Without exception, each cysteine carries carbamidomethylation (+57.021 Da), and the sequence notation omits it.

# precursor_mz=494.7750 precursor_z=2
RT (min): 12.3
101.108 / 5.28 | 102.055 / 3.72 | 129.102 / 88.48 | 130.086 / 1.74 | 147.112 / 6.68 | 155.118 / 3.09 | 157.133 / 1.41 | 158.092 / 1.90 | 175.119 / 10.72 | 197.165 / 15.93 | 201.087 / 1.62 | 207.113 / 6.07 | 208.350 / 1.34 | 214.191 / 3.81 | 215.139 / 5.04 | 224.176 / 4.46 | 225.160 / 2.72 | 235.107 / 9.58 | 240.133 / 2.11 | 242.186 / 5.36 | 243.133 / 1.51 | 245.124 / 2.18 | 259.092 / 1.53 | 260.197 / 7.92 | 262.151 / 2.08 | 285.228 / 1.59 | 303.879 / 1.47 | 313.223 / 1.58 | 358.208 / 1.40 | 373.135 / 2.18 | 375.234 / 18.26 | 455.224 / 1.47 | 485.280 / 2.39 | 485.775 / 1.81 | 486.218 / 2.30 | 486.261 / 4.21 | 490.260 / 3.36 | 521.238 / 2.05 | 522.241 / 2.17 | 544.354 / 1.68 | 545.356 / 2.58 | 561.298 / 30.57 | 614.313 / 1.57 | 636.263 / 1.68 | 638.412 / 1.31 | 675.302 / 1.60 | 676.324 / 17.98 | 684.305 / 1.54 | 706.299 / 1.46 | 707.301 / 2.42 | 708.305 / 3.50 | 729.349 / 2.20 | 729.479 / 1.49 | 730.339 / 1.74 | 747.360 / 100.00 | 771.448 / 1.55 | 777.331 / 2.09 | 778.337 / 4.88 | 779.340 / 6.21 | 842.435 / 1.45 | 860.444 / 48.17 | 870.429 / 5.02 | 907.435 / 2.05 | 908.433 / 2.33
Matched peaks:
mz,ion
175.119,y1 +R
262.151,y2 +S
375.234,y3 +L
490.260,y4 +D
561.298,y5 +A
676.324,y6 +D
747.360,y7 +A
860.444,y8 +I
242.186,b2 +KI
313.223,b3 +A
614.313,b6 +DAD
158.092,y1-NH3
245.124,y2-NH3
358.208,y3-NH3
729.349,y7-H2O
730.339,y7-NH3
842.435,y8-H2O
224.176,b2-H2O
225.160,b2-NH3
101.108,a1
214.191,a2
285.228,a3
486.261,parent-NH3^2
373.135,internal ADAD
Call: KIADADLSR, 99%
PTMs: none | Elemental formula: C41H73N13O15 | Protein match: Isoform 3 of Aspartyl/asparaginyl beta-hydroxylase (ASPH, Q12797-3) | Position in protein: 147-155 | Taxon: Homo sapiens | Measured neutral mass: 987.535 Da

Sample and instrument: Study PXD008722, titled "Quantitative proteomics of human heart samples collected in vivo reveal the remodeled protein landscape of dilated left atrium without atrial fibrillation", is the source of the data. The sample under study is from Homo sapiens. Conditions of this sample: material: right atrium biopsy; clinical group: mitral valve regurgitation; fraction: 3. The proteins had been digested by trypsin. The peptide ions were fragmented by HCD; the mass spectrometer was Q Exactive.